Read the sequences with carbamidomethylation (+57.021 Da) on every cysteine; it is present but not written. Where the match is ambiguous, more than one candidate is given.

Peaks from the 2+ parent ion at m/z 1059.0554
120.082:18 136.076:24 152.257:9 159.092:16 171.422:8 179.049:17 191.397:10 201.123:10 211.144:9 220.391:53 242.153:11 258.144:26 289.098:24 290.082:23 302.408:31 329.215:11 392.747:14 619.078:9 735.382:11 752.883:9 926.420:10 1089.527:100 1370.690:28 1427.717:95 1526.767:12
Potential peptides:
  SIGVSFVGPLAPEQPASFSAR (prob. 90%)
PTMs: none
Molecular formula: C96H149N25O29
Precursor mass error: +0.4 ppm
Matched intensity: 53%
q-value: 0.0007
Explained peaks: y7 at 735.382; y10 at 1089.527; y13 at 1370.690; y14 at 1427.717; y15 at 1526.767; b2 at 201.123; b3 at 258.144; int. PL at 211.144; immonium F at 120.082

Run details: Proteolysis: trypsin. Data were collected on Orbitrap Fusion. Fragments with a clear isotope pattern were recalculated as singly charged ions.